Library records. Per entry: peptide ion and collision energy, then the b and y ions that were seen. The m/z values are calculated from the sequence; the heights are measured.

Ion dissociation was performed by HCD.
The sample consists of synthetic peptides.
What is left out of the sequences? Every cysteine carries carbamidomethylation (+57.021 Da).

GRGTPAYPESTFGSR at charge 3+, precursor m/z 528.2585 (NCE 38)
Ion at 175.119, int. 14.1 "y1" | Ion at 214.130, int. 5.4 "b2" | Ion at 235.130, int. 6.5 "b5²⁺" | Ion at 262.151, int. 2.2 "y2" | Ion at 270.648, int. 4.3 "b6²⁺" | Ion at 271.151, int. 2.2 "b3" | Ion at 319.172, int. 16.3 "y3" | Ion at 352.180, int. 3.3 "b7²⁺" | Ion at 372.199, int. 9.8 "b4" | Ion at 440.712, int. 10.9 "y8²⁺"
Ion at 466.241, int. 20.7 "y4" | Ion at 469.252, int. 2.2 "b5" | Ion at 540.289, int. 100.0 "b6" | Ion at 567.289, int. 16.3 "y5" | Ion at 606.288, int. 2.2 "y11²⁺" | Ion at 654.321, int. 90.2 "y6" | Ion at 703.352, int. 48.9 "b7" | Ion at 783.363, int. 53.3 "y7" | Ion at 880.416, int. 71.7 "y8" | Ion at 929.448, int. 2.2 "b9"

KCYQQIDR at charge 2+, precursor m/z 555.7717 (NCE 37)
Ion at 175.119, int. 67.0 "y1" | Ion at 289.133, int. 7.0 "b2" | Ion at 290.146, int. 10.0 "y2" | Ion at 403.230, int. 10.0 "y3" | Ion at 531.289, int. 21.0 "y4" | Ion at 659.347, int. 28.0 "y5" | Ion at 822.410, int. 100.0 "y6" | Ion at 936.424, int. 6.0 "b7" | Ion at 982.441, int. 85.0 "y7"

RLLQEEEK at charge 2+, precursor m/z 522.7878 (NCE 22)
Ion at 147.113, int. 71.0 "y1" | Ion at 270.192, int. 7.0 "b2" | Ion at 276.155, int. 56.0 "y2" | Ion at 383.277, int. 12.0 "b3" | Ion at 405.198, int. 19.0 "y3" | Ion at 449.735, int. 9.0 "b7²⁺" | Ion at 511.335, int. 19.0 "b4" | Ion at 534.241, int. 6.0 "y4" | Ion at 640.378, int. 40.0 "b5" | Ion at 769.420, int. 95.0 "b6"
Ion at 898.463, int. 100.0 "b7"